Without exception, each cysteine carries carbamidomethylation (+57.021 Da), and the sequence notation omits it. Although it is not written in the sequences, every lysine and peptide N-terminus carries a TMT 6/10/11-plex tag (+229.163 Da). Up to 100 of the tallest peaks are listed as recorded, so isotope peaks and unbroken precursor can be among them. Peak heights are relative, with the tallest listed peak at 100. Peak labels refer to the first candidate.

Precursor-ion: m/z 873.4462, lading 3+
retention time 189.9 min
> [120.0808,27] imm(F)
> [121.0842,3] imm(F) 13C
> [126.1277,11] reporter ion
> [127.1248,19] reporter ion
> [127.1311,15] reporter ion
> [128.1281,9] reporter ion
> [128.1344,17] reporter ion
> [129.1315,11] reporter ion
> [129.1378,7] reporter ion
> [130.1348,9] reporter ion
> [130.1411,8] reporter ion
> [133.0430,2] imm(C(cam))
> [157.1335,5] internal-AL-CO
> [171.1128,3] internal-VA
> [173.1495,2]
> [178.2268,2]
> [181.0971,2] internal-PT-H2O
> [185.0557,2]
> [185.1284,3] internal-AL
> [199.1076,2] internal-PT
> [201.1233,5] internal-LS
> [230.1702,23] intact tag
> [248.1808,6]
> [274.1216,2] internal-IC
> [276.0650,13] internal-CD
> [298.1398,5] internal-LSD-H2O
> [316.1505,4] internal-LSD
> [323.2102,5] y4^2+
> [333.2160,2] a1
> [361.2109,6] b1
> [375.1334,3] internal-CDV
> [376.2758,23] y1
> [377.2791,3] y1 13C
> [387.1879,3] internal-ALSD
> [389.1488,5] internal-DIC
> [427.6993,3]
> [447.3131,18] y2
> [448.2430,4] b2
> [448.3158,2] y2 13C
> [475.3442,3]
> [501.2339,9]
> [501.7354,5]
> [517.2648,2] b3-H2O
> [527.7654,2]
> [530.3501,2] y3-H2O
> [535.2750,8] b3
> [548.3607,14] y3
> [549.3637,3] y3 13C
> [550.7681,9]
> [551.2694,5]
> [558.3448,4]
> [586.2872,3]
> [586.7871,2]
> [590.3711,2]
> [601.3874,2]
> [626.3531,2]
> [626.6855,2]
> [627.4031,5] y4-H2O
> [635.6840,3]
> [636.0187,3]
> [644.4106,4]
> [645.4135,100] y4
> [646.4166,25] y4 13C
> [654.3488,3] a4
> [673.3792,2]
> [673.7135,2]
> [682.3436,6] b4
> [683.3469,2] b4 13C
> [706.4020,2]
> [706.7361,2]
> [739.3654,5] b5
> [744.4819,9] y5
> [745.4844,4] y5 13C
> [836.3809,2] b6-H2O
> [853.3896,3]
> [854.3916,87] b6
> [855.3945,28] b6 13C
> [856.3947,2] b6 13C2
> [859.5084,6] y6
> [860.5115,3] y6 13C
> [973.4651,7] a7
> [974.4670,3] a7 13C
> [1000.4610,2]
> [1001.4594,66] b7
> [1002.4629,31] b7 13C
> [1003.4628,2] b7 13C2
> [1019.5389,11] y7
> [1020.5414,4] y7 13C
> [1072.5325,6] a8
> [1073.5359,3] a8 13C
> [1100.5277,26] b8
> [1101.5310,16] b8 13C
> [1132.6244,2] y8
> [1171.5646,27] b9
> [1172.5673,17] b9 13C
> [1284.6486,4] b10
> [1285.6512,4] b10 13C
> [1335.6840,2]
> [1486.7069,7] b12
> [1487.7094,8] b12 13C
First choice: MSSFGDFVALSDICDVPTAK
Reliability: 0.99
Mods: only the fixed ones
Elemental formula: C110[13C]8H186N24[15N]2O36S2
Backbone bonds with an ion: 18 of 19
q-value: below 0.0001
Source protein: Bifunctional purine biosynthesis protein ATIC (Atic, Q9CWJ9)
Taxon: Mus musculus
Order not shown by the fragments: S11-D12

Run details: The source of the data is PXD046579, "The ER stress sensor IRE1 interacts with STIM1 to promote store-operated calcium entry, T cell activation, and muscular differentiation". Taxon: Mus musculus. The sample: strain: mouse embryonic fibroblasts; material: cells; medium: 25 mM glucose medium; extract: Fe-NTA phosphopeptide enrichment; mixed genotypes: IRE1 knockout and IRE1 knockout with IRE1-HA re-expression. The digesting enzyme was trypsin. Spectra were acquired by HCD fragmentation; the instrument was Orbitrap Fusion Lumos.